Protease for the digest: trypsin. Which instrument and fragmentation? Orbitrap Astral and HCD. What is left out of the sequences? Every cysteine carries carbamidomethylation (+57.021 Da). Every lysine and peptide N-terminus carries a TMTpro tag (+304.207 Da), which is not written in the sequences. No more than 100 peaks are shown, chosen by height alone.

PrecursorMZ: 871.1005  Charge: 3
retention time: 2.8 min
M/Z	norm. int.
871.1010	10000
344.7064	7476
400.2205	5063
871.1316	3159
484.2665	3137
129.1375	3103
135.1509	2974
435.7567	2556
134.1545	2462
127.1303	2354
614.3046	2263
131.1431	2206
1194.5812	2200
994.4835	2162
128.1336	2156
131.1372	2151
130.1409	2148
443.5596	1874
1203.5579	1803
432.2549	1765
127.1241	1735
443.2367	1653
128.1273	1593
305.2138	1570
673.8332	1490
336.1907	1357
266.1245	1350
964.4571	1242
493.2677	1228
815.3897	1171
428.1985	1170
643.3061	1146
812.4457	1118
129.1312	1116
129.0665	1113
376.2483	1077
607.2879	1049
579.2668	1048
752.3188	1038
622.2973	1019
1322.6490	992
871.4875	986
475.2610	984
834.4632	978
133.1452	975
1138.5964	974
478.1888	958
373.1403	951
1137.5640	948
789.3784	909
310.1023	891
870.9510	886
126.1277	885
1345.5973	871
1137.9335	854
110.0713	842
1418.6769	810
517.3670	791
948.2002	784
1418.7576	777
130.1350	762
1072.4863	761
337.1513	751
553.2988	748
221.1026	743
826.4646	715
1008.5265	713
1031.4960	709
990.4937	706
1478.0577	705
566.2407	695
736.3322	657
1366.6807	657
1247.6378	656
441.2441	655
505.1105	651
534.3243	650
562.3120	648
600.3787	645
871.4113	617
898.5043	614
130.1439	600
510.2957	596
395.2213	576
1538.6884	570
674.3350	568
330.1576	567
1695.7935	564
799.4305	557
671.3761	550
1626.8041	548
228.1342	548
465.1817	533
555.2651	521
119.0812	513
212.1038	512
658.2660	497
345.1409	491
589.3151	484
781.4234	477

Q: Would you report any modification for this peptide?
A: No, there is none to report.

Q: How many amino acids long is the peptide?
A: A total of 22 residues.

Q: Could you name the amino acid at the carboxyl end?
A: Arginine, written R.

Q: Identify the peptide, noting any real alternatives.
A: AGTHQVSMETQESSSTLTVASR
Match confidence: 0.99

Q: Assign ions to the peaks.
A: Imm-H at 110.0713, tag reporter at 126.1277, tag reporter at 127.1241, tag reporter at 127.1303, tag reporter at 128.1273, tag reporter at 128.1336, tag reporter at 129.1312, tag reporter at 129.1375, tag reporter at 130.1350, tag reporter at 130.1409, tag reporter at 130.1439, tag reporter at 131.1372, tag reporter at 131.1431, tag reporter at 133.1452, tag reporter at 134.1545, tag reporter at 135.1509, whole tag at 305.2138, b4 2+ at 336.1907, internal QES at 345.1409, b1 at 376.2483, b5 2+ at 400.2205, y4 at 432.2549, b6-NH3 2+ at 441.2441, b7-H2O 2+ at 484.2665, b7 2+ at 493.2677, b3 at 534.3243, b9-H2O 2+ at 614.3046, b4 at 671.3761, b10 2+ at 673.8332, b10 2+ iso1 at 674.3350, b5-H2O at 781.4234, b5 at 799.4305, y8 at 834.4632, parent 3+ at 871.1010, b6 at 898.5043, y10 at 1008.5265, b17-NH3 2+ at 1031.4960, y11 at 1137.5640, y13 at 1366.6807, y16-H2O at 1695.7935

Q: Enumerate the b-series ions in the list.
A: b1, b3, b4, b5, b6, b7 and b10.

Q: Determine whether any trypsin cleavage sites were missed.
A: Missed sites: 0.

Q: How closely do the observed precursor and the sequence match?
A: Theory gives m/z 871.1033; the error is then -3.2 ppm.

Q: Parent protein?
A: A-kinase anchor protein 10, mitochondrial (AKAP10, O43572), residues 255 to 276.